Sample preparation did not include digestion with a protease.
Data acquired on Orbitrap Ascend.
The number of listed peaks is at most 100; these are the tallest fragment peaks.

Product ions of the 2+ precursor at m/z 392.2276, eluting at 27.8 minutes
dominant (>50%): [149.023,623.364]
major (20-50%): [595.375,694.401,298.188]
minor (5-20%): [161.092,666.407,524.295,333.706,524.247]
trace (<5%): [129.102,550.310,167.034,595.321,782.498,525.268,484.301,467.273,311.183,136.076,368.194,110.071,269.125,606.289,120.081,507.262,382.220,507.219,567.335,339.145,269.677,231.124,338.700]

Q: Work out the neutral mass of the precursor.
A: Result 782.441 Da; calc: (m/z − 1.00728) × 2.

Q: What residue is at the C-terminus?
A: That is alanine (A).

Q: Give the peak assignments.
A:
y2: 161.092
b3: 311.183
b8-18^2: 338.700
b5: 467.273
b6: 524.295
b7: 623.364
a8: 666.407
b8: 694.401

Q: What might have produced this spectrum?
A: GPRVGGVAA (very high)

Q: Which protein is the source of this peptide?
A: PDZ domain-containing protein 4 (PDZD4, Q76G19), residues 606 to 614.

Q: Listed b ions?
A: b3, b5, b6, b7 and b8.

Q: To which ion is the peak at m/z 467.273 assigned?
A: m/z 467.273 is labelled b5, which refers to the first 5 residues (GPRVG), charge 1+.

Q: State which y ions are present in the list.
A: y2.